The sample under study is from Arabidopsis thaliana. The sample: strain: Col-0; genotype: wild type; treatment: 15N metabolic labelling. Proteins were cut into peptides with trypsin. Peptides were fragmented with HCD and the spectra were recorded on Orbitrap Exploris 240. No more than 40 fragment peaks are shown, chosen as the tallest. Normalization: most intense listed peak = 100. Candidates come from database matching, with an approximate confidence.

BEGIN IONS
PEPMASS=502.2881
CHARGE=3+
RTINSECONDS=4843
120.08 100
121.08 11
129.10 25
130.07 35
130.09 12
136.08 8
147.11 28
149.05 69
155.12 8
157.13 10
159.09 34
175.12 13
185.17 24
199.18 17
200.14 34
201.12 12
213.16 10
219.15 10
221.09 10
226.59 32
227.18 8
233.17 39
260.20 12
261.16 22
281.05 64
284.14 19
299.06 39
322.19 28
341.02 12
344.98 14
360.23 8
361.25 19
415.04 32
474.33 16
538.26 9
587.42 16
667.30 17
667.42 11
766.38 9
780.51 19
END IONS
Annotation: 147.11 y1 +K; 260.20 y2 +L; 361.25 y3 +T; 474.33 y4 +I; 587.42 y5 +I; 261.16 b2 +FI; 129.10 y1-H2O; 130.09 y1-NH3; 233.17 a2; 120.08 immonium F; 159.09 immonium W
Proposed peptide: FIGEWGDIIITLK
How sure: 99%
Mods: none
Formula: C73H113N15O19
Calculated monoisotopic mass: 1503.8337 Da
Share of listed intensity explained: 35%
Bond coverage: 6 of 12
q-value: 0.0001
Residues the ladder does not order: F1-I2, G3-I8